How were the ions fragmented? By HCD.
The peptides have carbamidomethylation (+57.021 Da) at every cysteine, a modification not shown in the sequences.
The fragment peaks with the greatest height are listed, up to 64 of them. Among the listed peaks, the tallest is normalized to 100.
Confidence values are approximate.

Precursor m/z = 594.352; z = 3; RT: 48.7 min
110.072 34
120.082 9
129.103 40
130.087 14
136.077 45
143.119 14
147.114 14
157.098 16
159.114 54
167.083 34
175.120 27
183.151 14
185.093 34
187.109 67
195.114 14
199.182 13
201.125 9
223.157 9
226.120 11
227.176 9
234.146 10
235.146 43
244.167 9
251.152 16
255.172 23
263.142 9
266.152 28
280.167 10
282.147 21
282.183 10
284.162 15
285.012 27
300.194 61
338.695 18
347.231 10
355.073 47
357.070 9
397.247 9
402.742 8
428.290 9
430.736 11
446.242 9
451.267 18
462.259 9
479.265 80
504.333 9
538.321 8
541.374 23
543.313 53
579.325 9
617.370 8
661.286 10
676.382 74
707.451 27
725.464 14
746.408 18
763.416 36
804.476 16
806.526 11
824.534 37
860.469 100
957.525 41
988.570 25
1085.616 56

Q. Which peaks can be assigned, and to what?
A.
* 175.120 = y1 +R
* 451.267 = y3 +YI
* 579.325 = y4 +Q
* 676.382 = y5 +P
* 338.695 = y5^2
* 763.416 = y6 +S
* 860.469 = y7 +P
* 430.736 = y7^2
* 957.525 = y8 +P
* 479.265 = y8^2
* 428.290 = b4
* 541.374 = b5 +L
* 725.464 = b7 +PS
* 824.534 = b8 +V
* 707.451 = b7-18
* 806.526 = b8-18
* 266.152 = int(PSV-18)
* 282.147 = int(PPS)
* 282.183 = int(SVI-18)
* 284.162 = int(PSV)
* 300.194 = int(SVI)
* 397.247 = int(LPSV)
* 136.077 = immonium Y

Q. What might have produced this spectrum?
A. {"KSVILPSVPPSPQYIR": "99%"}

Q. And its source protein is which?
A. Acetyl-coenzyme A thioesterase (ACOT12, Q8WYK0), residues 472 to 487.

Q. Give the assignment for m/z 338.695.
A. The annotation at m/z 338.695 is y5^2, which stands for the last 5 residues (PQYIR), charge 2+.